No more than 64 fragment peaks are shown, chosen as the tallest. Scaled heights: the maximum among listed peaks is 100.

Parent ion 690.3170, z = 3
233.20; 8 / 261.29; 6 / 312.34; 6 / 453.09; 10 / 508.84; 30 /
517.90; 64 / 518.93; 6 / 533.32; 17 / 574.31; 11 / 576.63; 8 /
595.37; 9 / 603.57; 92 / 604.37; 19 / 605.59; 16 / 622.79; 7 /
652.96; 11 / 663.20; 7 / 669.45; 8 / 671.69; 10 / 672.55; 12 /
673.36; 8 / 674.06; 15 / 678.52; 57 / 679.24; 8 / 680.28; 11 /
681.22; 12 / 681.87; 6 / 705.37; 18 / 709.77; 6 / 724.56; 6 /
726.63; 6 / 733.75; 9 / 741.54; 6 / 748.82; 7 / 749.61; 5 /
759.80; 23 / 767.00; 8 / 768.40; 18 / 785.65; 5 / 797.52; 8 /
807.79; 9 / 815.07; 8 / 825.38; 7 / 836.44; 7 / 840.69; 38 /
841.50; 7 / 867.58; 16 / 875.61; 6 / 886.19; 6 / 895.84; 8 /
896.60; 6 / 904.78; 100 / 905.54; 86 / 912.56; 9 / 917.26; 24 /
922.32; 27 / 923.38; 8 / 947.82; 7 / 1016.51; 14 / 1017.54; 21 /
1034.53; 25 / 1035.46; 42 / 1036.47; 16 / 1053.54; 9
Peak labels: 533.32 is y4; 604.37 is y5; 705.37 is y6; 836.44 is y7; 1034.53 is y9; 517.90 is y9(2+); 574.31 is y10(2+); 922.32 is b7; 1035.46 is b8; 733.75 is b12(2+); 1016.51 is y9-H2O; 674.06 is b11-H2O(2+); 1017.54 is y9-NH3 or b8-H2O; 923.38 is b7 13C; 1036.47 is b8 13C
Leading candidate: M[+15.9949]FETFSYLPTMTAEQTR
How sure: 0.99
Other possibilities: none in contention
Formula: C91H137N21O30S2
Monoisotopic mass: 2067.9282 Da
Explained intensity: 28%
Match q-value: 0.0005

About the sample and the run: The study's record names Bathymodiolus thermophilus and Bathymodiolus azoricus. Protein cleavage by trypsin. The fragment scans are low resolution (about ±0.5 m/z).